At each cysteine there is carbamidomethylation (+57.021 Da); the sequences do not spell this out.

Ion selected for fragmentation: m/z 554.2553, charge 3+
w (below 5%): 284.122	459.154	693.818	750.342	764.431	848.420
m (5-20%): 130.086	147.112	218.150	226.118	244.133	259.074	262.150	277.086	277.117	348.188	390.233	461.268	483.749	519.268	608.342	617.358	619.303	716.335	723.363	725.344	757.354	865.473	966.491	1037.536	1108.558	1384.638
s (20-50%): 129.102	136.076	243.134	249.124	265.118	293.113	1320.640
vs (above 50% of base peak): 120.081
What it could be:
1. FEM[+15.9949]EAADKDFAATAK [0.99]
Chemical formula: C72H109N17O26S
Theoretical neutral mass: 1659.7450 Da
Mass error: -0.6 ppm
Share of listed intensity explained: 66%
Backbone bonds with an ion: 12 of 14
Measured neutral mass: 1659.744 Da
Order taken from the database: D7-K8, A12-T13
Matched peaks: 120.081 immonium F, 129.102 y1-H2O, 130.086 y1-NH3, 147.112 y1, 218.150 y2, 249.124 a2, 259.074 int. EM[+15.9949]-H2O, 277.086 int. EM[+15.9949], 277.117 b2, 390.233 y4, 461.268 y5, 483.749 y9++, 519.268 y10++, 608.342 y6, 619.303 y12++, 723.363 y7, 725.344 y14-CH4SO++, 757.354 y14++, 966.491 y9, 1037.536 y10, 1108.558 y11, 1320.640 y13-CH4SO, 1384.638 y13

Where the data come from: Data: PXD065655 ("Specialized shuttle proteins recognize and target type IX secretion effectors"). The origin of the sample is Flavobacterium johnsoniae. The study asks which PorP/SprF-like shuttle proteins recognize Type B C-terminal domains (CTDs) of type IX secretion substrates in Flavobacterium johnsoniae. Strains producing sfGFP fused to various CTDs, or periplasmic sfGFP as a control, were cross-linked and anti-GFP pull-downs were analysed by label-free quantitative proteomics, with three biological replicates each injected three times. Conditions of this sample: strain: CJ1827 (streptomycin-resistant derivative of ATCC 17061); material: cell lysate; medium: Casitone Yeast Extract (CYE); extract: anti-GFP co-immunoprecipitation after DSSO cross-linking. The digestion used trypsin. Tandem mass spectra were obtained on Q Exactive Plus. Where isotope peaks gave a fragment's charge, it was converted to its singly charged m/z.